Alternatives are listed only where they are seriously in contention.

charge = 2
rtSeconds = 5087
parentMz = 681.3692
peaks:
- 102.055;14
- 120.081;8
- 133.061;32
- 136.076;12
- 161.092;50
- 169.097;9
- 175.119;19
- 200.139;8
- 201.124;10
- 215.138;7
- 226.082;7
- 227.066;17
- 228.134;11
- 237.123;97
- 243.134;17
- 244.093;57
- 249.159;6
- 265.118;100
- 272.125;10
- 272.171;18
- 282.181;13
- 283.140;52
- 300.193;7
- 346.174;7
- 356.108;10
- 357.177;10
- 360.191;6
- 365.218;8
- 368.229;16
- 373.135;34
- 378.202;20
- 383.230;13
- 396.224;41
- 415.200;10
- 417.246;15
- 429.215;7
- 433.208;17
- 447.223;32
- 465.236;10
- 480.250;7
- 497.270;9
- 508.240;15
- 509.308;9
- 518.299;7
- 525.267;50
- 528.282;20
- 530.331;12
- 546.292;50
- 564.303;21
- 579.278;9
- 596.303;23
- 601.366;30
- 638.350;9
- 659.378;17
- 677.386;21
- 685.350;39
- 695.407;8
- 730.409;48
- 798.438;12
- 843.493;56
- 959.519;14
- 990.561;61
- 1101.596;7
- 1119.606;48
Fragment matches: imm(E) at 102.055, imm(Y) at 136.076, y2 at 161.092, a2 at 237.123, b2 at 265.118, y3-H2O at 272.125, int(LPA) at 282.181, int(PAN) at 283.140, int(ISV) at 300.193, int(NLE) at 357.177, b3-H2O at 360.191, b3 at 378.202, int(LPAN) at 396.224, b4-H2O at 447.223, b4 at 465.236, int(PANLE) at 525.267, b5-H2O at 546.292, b5 at 564.303, int(PANLEA) at 596.303, b6-H2O at 659.378, b6 at 677.386, y7 at 685.350, y8 at 798.438, b9 at 959.519
Interpretation: TYISVLPANLEAA 99%
Molecular formula: C62H100N14O20
Monoisotopic mass: 1360.7238 Da
Bonds covered: 7 of 12
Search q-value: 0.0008
Termini: one end was not made by the enzyme

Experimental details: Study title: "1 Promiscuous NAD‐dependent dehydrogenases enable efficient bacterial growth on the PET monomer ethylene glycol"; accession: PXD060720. Material from Paracoccus denitrificans SD1 was analysed. The sample: material: cells. enzyme=trypsin. Mass spectrometer: Orbitrap Exploris 480. Fragmentation method: HCD.